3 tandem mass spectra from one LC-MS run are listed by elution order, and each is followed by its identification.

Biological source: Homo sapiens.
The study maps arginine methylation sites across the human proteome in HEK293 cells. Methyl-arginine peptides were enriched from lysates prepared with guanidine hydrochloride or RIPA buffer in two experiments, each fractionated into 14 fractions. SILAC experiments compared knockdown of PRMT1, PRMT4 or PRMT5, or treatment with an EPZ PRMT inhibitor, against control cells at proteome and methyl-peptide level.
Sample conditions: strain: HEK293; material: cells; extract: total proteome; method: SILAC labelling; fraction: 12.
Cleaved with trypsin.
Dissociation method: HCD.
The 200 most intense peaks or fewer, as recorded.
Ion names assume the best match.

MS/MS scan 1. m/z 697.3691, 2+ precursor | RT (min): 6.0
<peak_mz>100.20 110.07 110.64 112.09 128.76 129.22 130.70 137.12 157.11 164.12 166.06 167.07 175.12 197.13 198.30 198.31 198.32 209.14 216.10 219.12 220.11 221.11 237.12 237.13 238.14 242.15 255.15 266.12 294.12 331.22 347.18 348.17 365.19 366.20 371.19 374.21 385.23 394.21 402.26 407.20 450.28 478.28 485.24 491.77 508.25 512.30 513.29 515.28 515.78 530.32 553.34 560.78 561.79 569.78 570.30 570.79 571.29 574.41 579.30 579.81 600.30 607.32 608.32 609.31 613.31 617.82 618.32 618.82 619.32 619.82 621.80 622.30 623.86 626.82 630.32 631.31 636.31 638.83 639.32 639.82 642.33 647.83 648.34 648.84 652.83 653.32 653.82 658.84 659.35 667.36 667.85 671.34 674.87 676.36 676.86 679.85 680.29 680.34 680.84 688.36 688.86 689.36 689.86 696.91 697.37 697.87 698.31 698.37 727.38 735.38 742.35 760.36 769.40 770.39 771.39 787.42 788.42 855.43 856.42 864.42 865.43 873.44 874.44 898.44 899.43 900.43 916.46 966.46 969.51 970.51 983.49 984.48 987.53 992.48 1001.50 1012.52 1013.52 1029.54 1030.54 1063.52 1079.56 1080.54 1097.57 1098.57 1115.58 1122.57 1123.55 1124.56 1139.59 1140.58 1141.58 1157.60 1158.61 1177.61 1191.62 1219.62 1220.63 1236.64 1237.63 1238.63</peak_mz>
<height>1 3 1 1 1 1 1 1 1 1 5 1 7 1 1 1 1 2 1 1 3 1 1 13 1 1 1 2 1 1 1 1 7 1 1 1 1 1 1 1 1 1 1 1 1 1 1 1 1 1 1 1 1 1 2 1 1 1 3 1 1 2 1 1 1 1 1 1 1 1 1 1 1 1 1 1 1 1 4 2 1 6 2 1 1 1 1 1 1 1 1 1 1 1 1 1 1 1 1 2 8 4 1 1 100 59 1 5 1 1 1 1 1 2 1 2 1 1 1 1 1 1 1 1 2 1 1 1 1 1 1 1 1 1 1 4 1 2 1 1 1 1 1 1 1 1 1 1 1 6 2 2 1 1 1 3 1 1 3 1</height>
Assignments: 110.07 imm(H), 112.09 imm(R-NH3), 157.11 y1-H2O, 175.12 y1, 209.14 a2, 219.12 b2-H2O, 237.13 b2, 238.14 b2 M+1, 242.15 QL internal, 266.12 HQ internal, 331.22 y2, 347.18 b3-H2O, 348.17 b3-NH3, 365.19 b3, 366.20 b3 M+1, 371.19 QLE internal, 385.23 y3-NH3, 394.21 y6^2, 402.26 y3, 450.28 a4, 478.28 b4, 485.24 EQAR internal, 508.25 HQLE internal, 512.30 y4-H2O, 513.29 y4-NH3, 515.28 y8^2, 530.32 y4, 570.30 y9-H2O^2, 570.79 y9-NH3^2, 571.29 y9-NH3^2 M+1, 579.30 y9^2, 579.81 y9^2 M+1, 607.32 b5, 638.83 y10-H2O^2, 639.32 y10-NH3^2, 639.82 y10-NH3^2 M+1, 642.33 y5-NH3, 647.83 y10^2, 648.34 y10^2 M+1, 648.84 y10^2 M+2, 688.36 prec-H2O^2, 688.86 prec-NH3^2, 689.36 prec-NH3^2 M+1, 689.86 prec-NH3^2 M+2, 697.37 prec^2, 697.87 prec^2 M+1, 698.37 prec^2 M+2, 735.38 b6, 769.40 y6-H2O, 770.39 y6-NH3, 771.39 y6-NH3 M+1, 787.42 y6, 788.42 y6 M+1, 864.42 b7, 865.43 b7 M+1, 898.44 y7-H2O, 899.43 y7-NH3, 900.43 y7-NH3 M+1, 916.46 y7, 992.48 b8, 1012.52 y8-NH3, 1013.52 y8-NH3 M+1, 1029.54 y8, 1030.54 y8 M+1, 1063.52 b9, 1139.59 y9-H2O, 1140.58 y9-NH3, 1141.58 y9-NH3 M+1, 1157.60 y9, 1158.61 y9 M+1, 1191.62 a10, 1219.62 b10, 1220.63 b10 M+1
Sequence: VHQLEQEQARR
Estimated confidence: high
Close rivals: none close
Modified residues: none
Monoisotopic mass: 1392.7222 Da
Species: Homo sapiens
Precursor neutral mass: 1392.724 Da

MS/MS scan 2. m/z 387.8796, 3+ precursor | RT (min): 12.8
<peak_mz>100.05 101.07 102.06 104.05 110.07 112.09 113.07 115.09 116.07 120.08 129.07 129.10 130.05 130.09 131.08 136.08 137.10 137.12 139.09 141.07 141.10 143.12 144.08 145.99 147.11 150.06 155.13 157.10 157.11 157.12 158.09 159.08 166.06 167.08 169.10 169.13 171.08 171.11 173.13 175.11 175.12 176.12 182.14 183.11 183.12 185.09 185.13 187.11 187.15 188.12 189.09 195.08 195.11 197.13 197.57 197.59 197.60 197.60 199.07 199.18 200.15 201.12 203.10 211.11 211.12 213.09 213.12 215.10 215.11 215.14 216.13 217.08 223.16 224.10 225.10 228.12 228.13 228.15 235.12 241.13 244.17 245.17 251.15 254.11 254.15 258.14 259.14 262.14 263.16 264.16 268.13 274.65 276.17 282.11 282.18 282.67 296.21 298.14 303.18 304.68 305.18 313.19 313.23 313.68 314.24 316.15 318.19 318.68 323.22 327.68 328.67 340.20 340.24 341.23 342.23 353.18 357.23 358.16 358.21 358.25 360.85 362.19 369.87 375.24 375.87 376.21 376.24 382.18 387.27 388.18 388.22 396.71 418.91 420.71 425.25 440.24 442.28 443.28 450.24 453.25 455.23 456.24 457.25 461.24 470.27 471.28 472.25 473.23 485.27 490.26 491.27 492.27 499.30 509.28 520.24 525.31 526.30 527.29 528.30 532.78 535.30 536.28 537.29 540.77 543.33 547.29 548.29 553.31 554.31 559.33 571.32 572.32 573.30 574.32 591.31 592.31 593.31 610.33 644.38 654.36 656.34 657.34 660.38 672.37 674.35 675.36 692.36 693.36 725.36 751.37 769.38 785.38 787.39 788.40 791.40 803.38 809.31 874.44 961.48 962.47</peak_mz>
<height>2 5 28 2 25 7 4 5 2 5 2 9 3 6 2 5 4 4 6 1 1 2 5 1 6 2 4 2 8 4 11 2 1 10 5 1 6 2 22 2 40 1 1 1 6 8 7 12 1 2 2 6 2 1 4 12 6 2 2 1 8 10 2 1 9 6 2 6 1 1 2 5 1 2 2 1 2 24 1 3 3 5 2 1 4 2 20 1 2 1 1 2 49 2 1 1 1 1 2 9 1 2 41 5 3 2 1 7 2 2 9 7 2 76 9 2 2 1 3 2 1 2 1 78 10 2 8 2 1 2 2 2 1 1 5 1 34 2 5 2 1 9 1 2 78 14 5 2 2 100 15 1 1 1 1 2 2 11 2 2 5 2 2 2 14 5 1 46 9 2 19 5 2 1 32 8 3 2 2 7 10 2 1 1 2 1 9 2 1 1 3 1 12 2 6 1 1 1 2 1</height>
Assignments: 102.06 imm(E), 112.09 imm(R-NH3), 157.11 y1-H2O, 158.09 y1-NH3, 173.13 VT-CO internal, 175.11 TT-CO internal, 175.12 y1, 176.12 y1 M+1, 183.11 VT-H2O internal, 185.09 TT-H2O internal, 185.13 AI internal, 187.11 DV-CO internal, 188.12 y3^2, 189.09 TD-CO internal, 199.07 TD-H2O internal, 200.15 a2, 201.12 VT internal, 203.10 TT internal, 211.12 b2-NH3, 215.10 DV internal, 217.08 TD internal, 228.15 b2, 259.14 y2-NH3, 276.17 y2, 298.14 TDV-H2O internal, 313.23 a3, 314.24 a3 M+1, 316.15 TDV internal, 323.22 b3-H2O, 327.68 b6-H2O^2, 341.23 b3, 342.23 b3 M+1, 357.23 y3-H2O, 358.21 y3-NH3, 375.24 y3, 376.24 y3 M+1, 442.28 a4, 443.28 a4 M+1, 453.25 b4-NH3, 470.27 b4, 471.28 b4 M+1, 472.25 y4-H2O, 473.23 y4-NH3, 490.26 y4, 491.27 y4 M+1, 492.27 y4 M+2, 543.33 a5, 553.31 b5-H2O, 554.31 b5-H2O M+1, 571.32 b5, 572.32 b5 M+1, 573.30 y5-H2O, 591.31 y5, 592.31 y5 M+1, 644.38 a6, 654.36 b6-H2O, 672.37 b6, 674.35 y6-H2O, 692.36 y6, 693.36 y6 M+1, 769.38 b7-H2O, 787.39 b7, 788.40 b7 M+1
Sequence: RAIETTDVTR
Estimated confidence: high
Close rivals: none close
Modified residues: none
Monoisotopic mass: 1160.6149 Da
Species: Homo sapiens
Precursor neutral mass: 1160.617 Da

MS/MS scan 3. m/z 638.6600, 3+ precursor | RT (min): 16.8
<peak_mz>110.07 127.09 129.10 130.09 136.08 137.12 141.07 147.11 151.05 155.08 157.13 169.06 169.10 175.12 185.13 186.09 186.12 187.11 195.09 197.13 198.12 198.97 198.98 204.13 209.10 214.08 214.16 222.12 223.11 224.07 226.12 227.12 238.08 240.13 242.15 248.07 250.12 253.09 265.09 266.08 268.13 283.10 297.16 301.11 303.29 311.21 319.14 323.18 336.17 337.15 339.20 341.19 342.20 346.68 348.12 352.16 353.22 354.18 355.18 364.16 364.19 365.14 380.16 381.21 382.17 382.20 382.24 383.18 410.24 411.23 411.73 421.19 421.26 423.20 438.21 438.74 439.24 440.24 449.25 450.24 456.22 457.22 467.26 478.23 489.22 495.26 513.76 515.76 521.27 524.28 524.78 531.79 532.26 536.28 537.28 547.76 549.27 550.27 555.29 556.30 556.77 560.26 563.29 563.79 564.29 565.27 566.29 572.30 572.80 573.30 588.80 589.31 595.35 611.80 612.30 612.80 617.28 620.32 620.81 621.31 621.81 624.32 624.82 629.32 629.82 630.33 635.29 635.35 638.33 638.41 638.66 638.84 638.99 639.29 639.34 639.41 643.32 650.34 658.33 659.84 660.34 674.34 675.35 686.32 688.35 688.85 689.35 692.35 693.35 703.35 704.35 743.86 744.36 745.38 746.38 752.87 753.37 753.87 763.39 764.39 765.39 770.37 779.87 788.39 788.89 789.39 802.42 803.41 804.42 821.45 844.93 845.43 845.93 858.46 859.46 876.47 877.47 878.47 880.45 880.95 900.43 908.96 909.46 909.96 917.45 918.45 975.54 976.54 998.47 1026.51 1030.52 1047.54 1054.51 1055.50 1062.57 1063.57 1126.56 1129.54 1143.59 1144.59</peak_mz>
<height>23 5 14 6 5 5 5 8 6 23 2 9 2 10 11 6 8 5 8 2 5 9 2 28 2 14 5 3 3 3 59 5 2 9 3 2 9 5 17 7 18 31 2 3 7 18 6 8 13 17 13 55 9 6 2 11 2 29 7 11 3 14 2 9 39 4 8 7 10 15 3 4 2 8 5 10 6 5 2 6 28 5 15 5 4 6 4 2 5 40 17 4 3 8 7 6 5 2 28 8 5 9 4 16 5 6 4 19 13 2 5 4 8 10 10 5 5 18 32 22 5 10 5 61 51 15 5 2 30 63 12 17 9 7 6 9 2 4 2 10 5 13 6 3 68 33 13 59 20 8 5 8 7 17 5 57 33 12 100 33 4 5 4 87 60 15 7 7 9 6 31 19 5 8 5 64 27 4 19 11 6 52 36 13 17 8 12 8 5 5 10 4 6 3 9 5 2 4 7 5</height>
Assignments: 110.07 imm(H), 127.09 a2, 155.08 b2, 175.12 y1, 198.12 a3, 226.12 b3, 227.12 b3 M+1, 242.15 GAL internal, 311.21 a4, 339.20 b4, 382.24 a5, 410.24 b5, 411.23 y7^2, 411.73 y7^2 M+1, 440.24 y4, 515.76 y9-NH3^2, 521.27 b6-H2O, 524.28 y9^2, 524.78 y9^2 M+1, 588.80 y10^2, 624.32 y11^2, 624.82 y11^2 M+1, 638.66 prec^3, 638.99 prec^3 M+1, 659.84 y12^2, 660.34 y12^2 M+1, 688.35 y13^2, 688.85 y13^2 M+1, 689.35 y13^2 M+2, 743.86 y14-H2O^2, 744.36 y14-H2O^2 M+1, 745.38 PEPQRH internal, 746.38 PEPQRH internal M+1, 752.87 y14^2, 753.37 y14^2 M+1, 753.87 y14^2 M+2, 779.87 y15-NH3^2, 788.39 y15^2, 788.89 y15^2 M+1, 789.39 y15^2 M+2, 804.42 y7-NH3, 821.45 y7, 844.93 y16^2, 845.43 y16^2 M+1, 845.93 y16^2 M+2, 880.45 y17^2, 880.95 y17^2 M+1, 908.96 y18^2, 909.46 y18^2 M+1, 909.96 y18^2 M+2, 1030.52 y9-NH3, 1047.54 y9
Sequence: PGALAEGAAEPEPQRHAGR
Estimated confidence: high
Close rivals: none close
Modified residues: none
Monoisotopic mass: 1912.9504 Da
Species: Homo sapiens
Precursor neutral mass: 1912.958 Da